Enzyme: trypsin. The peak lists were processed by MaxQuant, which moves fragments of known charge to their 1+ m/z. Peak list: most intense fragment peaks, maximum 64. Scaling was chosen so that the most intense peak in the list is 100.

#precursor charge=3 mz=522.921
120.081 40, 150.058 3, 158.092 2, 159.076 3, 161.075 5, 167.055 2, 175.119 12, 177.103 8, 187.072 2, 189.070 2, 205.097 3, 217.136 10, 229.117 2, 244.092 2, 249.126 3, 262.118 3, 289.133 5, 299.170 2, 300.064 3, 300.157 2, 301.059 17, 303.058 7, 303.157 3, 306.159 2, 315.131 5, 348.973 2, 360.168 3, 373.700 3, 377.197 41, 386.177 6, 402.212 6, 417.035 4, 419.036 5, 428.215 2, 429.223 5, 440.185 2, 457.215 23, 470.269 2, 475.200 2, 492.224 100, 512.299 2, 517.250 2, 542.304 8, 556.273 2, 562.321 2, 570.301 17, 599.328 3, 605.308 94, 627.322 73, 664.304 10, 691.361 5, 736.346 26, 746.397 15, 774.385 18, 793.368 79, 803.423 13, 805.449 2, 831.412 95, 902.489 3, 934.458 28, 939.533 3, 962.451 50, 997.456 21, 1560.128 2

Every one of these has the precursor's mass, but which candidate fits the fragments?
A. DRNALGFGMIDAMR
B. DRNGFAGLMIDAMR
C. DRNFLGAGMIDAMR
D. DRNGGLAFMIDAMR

Pick A, DRNALGFGMIDAMR. Matched b and y fragment ions: 16 for A, 10 for B, 12 for C and 10 for D.

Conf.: almost certain, 99%
Labelled peaks: immonium F 120.081, y1-NH3+ 158.092, internal-DA-CO 159.076, internal-GM-CO 161.075, y1+ 175.119, internal-GF-CO 177.103, internal-DA 187.072, internal-GM 189.070, internal-GF 205.097, internal-ID 229.117, internal-GFG 262.118, y2-NH3+ 289.133, internal-NAL 299.170, internal-IDA 300.157, y5++ 303.157, y2+ 306.159, y3-NH3+ 360.168, y3+ 377.197, b3+ 386.177, a4+ 429.223, b4-NH3+ 440.185, b4+ 457.215, y4-NH3+ 475.200, y4+ 492.224, prec-NH3+++ 517.250, a5+ 542.304, b5+ 570.301, a6+ 599.328, y5+ 605.308, b6+ 627.322, y6+ 736.346, a7+ 746.397, b7+ 774.385, y7+ 793.368, b8+ 831.412, a9+ 934.458, b9+ 962.451, y9+ 997.456